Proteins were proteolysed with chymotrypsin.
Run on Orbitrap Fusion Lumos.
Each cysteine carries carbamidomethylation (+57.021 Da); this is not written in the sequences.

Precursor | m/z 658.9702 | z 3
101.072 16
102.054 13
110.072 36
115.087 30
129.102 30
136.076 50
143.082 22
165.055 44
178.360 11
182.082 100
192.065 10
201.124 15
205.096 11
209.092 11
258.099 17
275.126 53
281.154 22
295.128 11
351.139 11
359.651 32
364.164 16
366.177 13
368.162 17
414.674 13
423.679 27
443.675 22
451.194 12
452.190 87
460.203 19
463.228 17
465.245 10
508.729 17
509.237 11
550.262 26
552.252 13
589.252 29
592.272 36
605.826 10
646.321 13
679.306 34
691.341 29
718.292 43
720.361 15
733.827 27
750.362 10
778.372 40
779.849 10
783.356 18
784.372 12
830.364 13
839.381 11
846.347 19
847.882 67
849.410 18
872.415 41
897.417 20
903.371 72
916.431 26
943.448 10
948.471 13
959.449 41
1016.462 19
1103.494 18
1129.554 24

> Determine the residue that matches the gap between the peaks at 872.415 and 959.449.
The step is 87.034; serine (S) has residue mass 87.032 and matches it.

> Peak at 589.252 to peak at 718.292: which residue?
Measured gap 129.040 versus residue mass 129.043: a match to glutamate (E).

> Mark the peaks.
182.082: y1 +Y
281.154: y2 +V
646.321: y5 +HVE
872.415: y7 +PE
959.449: y8 +S
1129.554: y10 +GL
275.126: b2 +HH
460.203: b4 +GQ
589.252: b5 +E
295.128: b5++
718.292: b6 +E
359.651: b6++
846.347: b7 +Q
423.679: b7++
903.371: b8 +G
452.190: b8++
1016.462: b9 +L
508.729: b9++
1103.494: b10 +S
552.252: b10++
733.827: b13++ +PEH
783.356: b14++ +V
847.882: b15++ +E
897.417: b16++ +V
351.139: b6-NH3++
414.674: b7-H2O++
443.675: b8-NH3++
201.124: internal-LS
364.164: internal-PEH
366.177: internal-EHV
451.194: internal-SPEH
463.228: internal-PEHV
465.245: internal-HVEV
592.272: internal-PEHVE
691.341: internal-PEHVEV
101.072: imm. Q
102.054: imm. E
110.072: imm. H
136.076: imm. Y

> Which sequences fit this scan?
#1 HHGQEEQGLSPEHVEVY: 99%